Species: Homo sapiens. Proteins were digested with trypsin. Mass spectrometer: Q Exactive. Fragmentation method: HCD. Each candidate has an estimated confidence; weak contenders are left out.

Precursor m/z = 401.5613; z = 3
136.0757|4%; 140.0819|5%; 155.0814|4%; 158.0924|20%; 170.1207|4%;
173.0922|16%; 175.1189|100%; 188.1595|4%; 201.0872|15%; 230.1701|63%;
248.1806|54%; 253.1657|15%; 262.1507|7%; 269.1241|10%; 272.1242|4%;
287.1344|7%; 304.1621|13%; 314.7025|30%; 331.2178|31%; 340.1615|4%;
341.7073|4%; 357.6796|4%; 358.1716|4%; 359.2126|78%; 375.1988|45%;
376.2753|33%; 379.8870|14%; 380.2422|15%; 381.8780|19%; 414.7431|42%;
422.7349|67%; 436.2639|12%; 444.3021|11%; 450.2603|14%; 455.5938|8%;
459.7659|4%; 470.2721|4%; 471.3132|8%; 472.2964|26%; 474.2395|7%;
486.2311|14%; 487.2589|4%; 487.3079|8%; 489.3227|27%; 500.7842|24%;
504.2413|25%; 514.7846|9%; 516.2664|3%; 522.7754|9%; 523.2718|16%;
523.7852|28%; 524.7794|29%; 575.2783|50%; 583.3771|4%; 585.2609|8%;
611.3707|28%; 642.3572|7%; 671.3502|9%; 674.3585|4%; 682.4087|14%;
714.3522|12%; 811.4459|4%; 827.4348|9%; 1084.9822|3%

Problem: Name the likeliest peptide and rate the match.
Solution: [TMT6plex]-ELRAEAER - 99%

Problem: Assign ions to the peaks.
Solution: 175.1189 -> y1, 359.2126 -> b1, 422.7349 -> y7^2+, 230.1701 -> tag ion, 575.2783 -> y5, 375.1988 -> y3, 414.7431 -> b5^2+, 331.2178 -> a1, 314.7025 -> b3^2+, 611.3707 -> b3-NH3, 472.2964 -> b2, 504.2413 -> y4, 158.0924 -> y1-NH3, 173.0922 -> int(AE-CO), 201.0872 -> int(AE), 450.2603 -> b6^2+, 682.4087 -> b4-NH3, 486.2311 -> y4-H2O, 304.1621 -> y2, 714.3522 -> y6-NH3, 444.3021 -> a2, 514.7846 -> b7^2+, 827.4348 -> y7-NH3, 287.1344 -> y2-NH3, 357.6796 -> y6-NH3^2+, 358.1716 -> y3-NH3, 811.4459 -> b5-NH3, 341.7073 -> b4-NH3^2+, 272.1242 -> int(AEA), 470.2721 -> int(LRAE)

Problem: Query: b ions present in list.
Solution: b1, b2, b3, b5, b6 and b7.

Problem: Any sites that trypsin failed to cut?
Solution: 1 skipped, after R3.

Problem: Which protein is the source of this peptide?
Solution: Nuclear mitotic apparatus protein 1 (NUMA1, Q14980), residues 1647 to 1654.